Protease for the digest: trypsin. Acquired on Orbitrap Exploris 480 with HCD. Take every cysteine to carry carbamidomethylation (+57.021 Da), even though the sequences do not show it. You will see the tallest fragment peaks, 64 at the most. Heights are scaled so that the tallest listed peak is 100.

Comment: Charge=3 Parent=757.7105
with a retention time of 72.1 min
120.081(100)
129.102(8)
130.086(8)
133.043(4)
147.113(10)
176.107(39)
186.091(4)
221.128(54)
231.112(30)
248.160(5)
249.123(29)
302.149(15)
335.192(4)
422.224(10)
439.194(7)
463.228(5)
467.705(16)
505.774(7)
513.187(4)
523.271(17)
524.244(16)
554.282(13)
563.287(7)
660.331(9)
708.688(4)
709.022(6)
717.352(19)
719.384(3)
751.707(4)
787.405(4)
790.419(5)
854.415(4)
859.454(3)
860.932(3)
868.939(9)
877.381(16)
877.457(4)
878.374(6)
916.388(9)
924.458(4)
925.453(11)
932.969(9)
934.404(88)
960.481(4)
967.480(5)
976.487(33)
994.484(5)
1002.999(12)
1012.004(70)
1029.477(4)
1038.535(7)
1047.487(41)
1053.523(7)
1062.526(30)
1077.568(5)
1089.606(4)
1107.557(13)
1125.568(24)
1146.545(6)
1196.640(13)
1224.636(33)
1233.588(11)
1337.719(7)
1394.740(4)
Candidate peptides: {"FTASQYRALSVLGCGHTSSTK": "firm"}
PTMs: only the fixed ones
Formula: C97H155N29O32S
Precursor error: -0.7 ppm
Matched intensity: 90%
Backbone bonds with an ion: 20 of 20
Peptide ends: one end was not made by the enzyme
Stretches of unproven order: none
Peak annotations: 120.081: imm(F); 129.102: y1-H2O; 130.086: y1-NH3; 133.043: imm(C(cam)); 147.113: y1; 221.128: a2; 231.112: b2-H2O; 248.160: y2; 249.123: b2; 302.149: b3-H2O; 335.192: y3; 422.224: y4; 439.194: y8++; 463.228: b8++; 467.705: y9++; 523.271: y5; 524.244: y10++; 554.282: b10-H2O++; 563.287: b10++; 660.331: y6; 708.688: y20+++; 709.022: y20+++ isotope; 717.352: y7; 751.707: parent-H2O+++; 787.405: y15++; 854.415: b7; 868.939: y16++; 877.381: y8; 916.388: y9-H2O; 924.458: y17-NH3++; 925.453: b8; 932.969: y17++; 934.404: y9; 967.480: y18-H2O++; 976.487: y18++; 1002.999: y19-H2O++; 1012.004: y19++; 1029.477: y10-H2O; 1038.535: b9; 1047.487: y10; 1053.523: y20-H2O++; 1062.526: y20++; 1107.557: b10-H2O; 1125.568: b10; 1146.545: y11; 1196.640: a11; 1224.636: b11; 1233.588: y12; 1337.719: b12; 1394.740: b13